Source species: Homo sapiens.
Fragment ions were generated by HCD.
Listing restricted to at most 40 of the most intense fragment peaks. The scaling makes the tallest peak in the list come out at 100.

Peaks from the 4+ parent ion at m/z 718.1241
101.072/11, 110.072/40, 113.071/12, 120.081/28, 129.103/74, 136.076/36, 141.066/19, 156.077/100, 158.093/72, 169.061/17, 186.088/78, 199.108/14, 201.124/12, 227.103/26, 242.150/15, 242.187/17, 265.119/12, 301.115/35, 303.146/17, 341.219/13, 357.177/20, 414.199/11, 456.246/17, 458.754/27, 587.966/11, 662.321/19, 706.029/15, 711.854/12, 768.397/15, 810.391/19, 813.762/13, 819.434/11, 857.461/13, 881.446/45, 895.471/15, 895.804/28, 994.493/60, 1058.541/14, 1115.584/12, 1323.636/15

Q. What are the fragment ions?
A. 156.077 is y1 +H, 303.146 is y2 +F, 458.754 is y8²⁺, 1323.636 is y11 +YED, 662.321 is y11²⁺, 711.854 is y12²⁺ +V, 768.397 is y13²⁺ +L, 881.446 is y15²⁺ +PE, 587.966 is y15³⁺, 994.493 is y17²⁺ +PE, 1058.541 is y18²⁺ +K, 706.029 is y18³⁺, 819.434 is y21³⁺ +QVL, 895.471 is y23³⁺ +DL, 186.088 is b2 +NA, 301.115 is b3 +D, 414.199 is b4 +L, 169.061 is b2-NH3, 158.093 is a2, 199.108 is int(PE-CO), 201.124 is int(VT), 227.103 is int(PE), 242.150 is int(LQ), 242.187 is int(LK), 341.219 is int(LQV), 357.177 is int(DLQ), 456.246 is int(DLQV), 101.072 is imm. Q, 110.072 is imm. H, 120.081 is imm. F, 136.076 is imm. Y, 895.804 is y23³⁺ M+1

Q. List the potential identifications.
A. NADLQVLKPEPELVYEDLRGSVTFH
Est. probability: 99%

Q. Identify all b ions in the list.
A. b2, b3 and b4.

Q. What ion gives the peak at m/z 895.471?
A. The signal at m/z 895.471 corresponds to y23³⁺, namely the last 23 residues (DLQVLKPEPELVYEDLRGSVTFH), charge 3+.

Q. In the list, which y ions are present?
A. y1, y2, y8, y11, y12, y13, y15, y17, y18, y21 and y23.